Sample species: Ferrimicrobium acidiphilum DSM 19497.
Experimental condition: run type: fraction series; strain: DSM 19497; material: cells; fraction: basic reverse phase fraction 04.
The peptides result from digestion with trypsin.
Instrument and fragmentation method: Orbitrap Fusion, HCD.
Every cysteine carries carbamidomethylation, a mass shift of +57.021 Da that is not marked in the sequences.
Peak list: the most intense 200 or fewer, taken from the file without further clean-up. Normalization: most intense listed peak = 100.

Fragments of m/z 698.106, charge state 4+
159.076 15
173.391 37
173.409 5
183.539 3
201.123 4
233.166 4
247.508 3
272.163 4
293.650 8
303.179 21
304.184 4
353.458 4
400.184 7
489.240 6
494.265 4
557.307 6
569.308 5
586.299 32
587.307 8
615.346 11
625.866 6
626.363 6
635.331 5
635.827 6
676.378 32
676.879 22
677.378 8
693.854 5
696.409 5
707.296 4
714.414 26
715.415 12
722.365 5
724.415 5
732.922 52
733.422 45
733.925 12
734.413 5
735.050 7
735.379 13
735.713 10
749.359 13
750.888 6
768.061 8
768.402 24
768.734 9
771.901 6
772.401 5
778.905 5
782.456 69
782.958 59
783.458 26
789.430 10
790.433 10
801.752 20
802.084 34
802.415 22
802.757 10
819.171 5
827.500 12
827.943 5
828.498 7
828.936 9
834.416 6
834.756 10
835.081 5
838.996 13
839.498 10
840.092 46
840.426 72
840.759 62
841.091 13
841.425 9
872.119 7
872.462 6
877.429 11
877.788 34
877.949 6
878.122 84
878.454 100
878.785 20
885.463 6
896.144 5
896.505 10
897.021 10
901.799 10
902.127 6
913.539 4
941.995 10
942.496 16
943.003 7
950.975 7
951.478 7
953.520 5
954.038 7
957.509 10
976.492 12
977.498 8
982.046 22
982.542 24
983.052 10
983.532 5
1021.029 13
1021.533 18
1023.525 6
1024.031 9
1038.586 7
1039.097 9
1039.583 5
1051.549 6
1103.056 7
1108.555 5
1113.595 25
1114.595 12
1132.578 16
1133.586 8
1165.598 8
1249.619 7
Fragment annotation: 303.179 (y2 +QR), 489.240 (y4 +AD), 586.299 (y5 +P), 293.650 (y5^2), 749.359 (y6 +Y), 877.429 (y7 +Q), 976.492 (y8 +V), 1132.578 (y10 +GV), 635.331 (y11^2 +H), 735.050 (y19^3), 768.061 (y20^3 +V), 801.752 (y21^3 +T), 840.092 (y22^3 +D), 877.788 (y23^3 +L), 159.076 (b2 +SA), 272.163 (b3 +L), 494.265 (b9^2), 1021.029 (b19^2), 735.379 (b20^3 +Y), 693.854 (prec-NH3^4), 304.184 (y2 iso1), 587.307 (y5 iso1), 635.827 (y11^2 iso1), 735.713 (b20^3 iso1), 802.084 (y21^3 iso1), 802.415 (y21^3 iso2), 840.426 (y22^3 iso1), 840.759 (y22^3 iso2), 841.091 (y22^3 iso3), 878.122 (y23^3 iso1), 878.454 (y23^3 iso2), 878.785 (y23^3 iso3), 977.498 (y8 iso1), 1021.533 (b19^2 iso1), 1133.586 (y10 iso1)
Match: SALDTVFRPLAN[Deamidated]AYHGVVQYPADQR
Est. probability: 85%
Modifications: deamidation on N12; Elemental formula: C125H189N35O38; Theoretical neutral mass: 2788.3933 Da; Matched intensity: 44%; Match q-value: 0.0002; Protein: Cell shape-determining protein MreC (mreC, A0A0D8FXX3); Precursor neutral mass: 2788.395 Da; Order taken from the database: S1-A2, F7-P9, L10-Y14, G16-V17, A22-D23, Q24-R25